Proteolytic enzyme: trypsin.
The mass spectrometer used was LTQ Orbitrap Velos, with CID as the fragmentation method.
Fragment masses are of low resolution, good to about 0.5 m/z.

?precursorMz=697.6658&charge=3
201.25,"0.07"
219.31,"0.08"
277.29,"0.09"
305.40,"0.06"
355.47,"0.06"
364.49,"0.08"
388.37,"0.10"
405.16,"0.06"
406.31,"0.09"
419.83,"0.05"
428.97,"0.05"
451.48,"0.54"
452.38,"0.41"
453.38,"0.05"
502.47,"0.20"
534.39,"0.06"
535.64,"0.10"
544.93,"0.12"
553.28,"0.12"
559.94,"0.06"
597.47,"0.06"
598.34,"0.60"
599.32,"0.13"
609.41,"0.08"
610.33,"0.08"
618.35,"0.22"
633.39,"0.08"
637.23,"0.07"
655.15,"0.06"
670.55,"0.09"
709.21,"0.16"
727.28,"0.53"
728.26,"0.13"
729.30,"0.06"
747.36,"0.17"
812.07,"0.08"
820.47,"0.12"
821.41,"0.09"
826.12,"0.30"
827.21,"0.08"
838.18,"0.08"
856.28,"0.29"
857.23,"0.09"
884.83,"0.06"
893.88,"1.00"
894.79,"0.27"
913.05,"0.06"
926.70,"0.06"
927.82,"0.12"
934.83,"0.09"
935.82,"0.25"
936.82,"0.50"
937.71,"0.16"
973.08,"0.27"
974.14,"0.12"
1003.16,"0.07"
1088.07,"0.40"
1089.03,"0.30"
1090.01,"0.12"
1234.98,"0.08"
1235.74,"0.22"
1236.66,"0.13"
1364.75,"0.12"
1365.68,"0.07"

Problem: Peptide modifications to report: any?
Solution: Yes, this peptide has an iTRAQ 8-plex tag on the N-terminus, oxidation on M1, oxidation on M11 and an iTRAQ 8-plex tag on K12.

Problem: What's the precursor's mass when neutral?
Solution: With 1.00728 as the proton mass, (m/z − 1.00728) × 3 = 2089.976 Da.

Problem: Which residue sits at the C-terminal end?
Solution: K, that is, lysine.

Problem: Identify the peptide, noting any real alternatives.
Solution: [iTRAQ8plex]-M[Oxidation]TGSEFDFEEM[Oxidation]K[iTRAQ8plex]
How sure: 0.99

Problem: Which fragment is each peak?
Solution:
* 277.29 = b(2)(2+)
* 428.97 = y(4)(2+)
* 451.48 = y(1)
* 502.47 = y(5)(2+)
* 535.64 = b(7)-18(2+)
* 544.93 = b(7)(2+)
* 553.28 = b(2)
* 559.94 = y(6)(2+)
* 598.34 = y(2)
* 599.32 = y(2)+i
* 609.41 = b(8)-18(2+)
* 618.35 = b(8)(2+)
* 633.39 = y(7)(2+)
* 709.21 = y(3)-18
* 727.28 = y(3)
* 728.26 = y(3)+i
* 747.36 = b(10)(2+)
* 820.47 = y(11)(2+)
* 826.12 = b(5)
* 827.21 = b(5)+i
* 838.18 = y(4)-18
* 856.28 = y(4)
* 857.23 = y(4)+i

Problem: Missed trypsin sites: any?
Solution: Zero.

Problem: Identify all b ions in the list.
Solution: b2, b5, b7, b8 and b10.